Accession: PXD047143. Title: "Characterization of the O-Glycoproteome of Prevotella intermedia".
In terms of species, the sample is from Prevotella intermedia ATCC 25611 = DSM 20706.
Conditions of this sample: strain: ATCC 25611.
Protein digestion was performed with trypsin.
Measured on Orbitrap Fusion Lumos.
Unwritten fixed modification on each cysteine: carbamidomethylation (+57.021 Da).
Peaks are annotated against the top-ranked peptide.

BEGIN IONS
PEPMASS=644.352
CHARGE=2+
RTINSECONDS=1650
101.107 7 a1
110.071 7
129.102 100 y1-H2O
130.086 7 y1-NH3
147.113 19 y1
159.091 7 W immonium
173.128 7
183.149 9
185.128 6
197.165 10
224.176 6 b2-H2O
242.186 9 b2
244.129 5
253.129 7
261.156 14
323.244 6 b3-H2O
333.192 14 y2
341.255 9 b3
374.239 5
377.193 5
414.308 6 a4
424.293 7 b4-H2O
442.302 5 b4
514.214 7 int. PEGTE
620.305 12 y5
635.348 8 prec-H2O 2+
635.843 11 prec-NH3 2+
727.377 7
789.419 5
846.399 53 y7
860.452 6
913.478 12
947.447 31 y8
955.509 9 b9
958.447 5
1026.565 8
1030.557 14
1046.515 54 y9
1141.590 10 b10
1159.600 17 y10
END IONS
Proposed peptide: KIVTPEGTEWK
Posterior probability: 0.99
Formula: C59H94N14O18; Calculated mass: 1286.6871 Da; Bonds covered: 7 of 10; Termini: one end was not made by the enzyme; Residues whose order the peaks leave open: P5-E6, G7-E9